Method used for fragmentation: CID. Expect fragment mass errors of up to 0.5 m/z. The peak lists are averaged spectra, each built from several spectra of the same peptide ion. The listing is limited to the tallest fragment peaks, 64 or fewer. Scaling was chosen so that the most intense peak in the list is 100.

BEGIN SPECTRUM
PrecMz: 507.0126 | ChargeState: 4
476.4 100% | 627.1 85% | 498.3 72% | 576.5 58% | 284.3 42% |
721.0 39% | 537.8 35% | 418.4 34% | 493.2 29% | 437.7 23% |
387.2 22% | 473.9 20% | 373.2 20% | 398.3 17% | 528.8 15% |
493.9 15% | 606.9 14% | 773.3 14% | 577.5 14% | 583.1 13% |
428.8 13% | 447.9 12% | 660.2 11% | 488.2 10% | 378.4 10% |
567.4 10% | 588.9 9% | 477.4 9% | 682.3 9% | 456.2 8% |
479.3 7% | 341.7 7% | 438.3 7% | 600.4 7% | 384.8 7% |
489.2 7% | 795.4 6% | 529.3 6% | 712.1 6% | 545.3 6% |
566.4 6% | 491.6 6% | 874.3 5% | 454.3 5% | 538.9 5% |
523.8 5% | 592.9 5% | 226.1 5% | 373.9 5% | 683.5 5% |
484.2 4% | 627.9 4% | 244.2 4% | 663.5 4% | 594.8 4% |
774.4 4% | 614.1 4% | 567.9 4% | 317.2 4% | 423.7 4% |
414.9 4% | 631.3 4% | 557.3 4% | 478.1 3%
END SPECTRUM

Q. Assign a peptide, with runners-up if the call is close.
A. DKWDDLTEAGVIDIHLGK
Conf.: firm, 99%
Next best: none

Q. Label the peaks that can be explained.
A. y3 +LGK at 317.2, y4 +H at 454.3, y5 +I at 567.4, y5++ at 284.3, y6 +D at 682.3, y7 +I at 795.4, y7++ at 398.3, y8++ +V at 447.9, y9++ +G at 476.4, y11++ +EA at 576.5, y12++ +T at 627.1, y12+++ at 418.4, b2 +DK at 244.2, b4 +WD at 545.3, b5 +D at 660.2, b6 +L at 773.3, b6++ at 387.2, b7 +T at 874.3, b7++ at 437.7, b9++ +EA at 537.8, b10++ +G at 566.4, b2-H2O at 226.1, b9-H2O++ at 528.8, b11-H2O++ at 606.9, b13-H2O++ at 721.0, b6 isotope at 774.4

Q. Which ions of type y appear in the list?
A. y3, y4, y5, y6, y7, y8, y9, y11 and y12.

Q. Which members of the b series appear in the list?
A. b2, b4, b5, b6, b7, b9 and b10.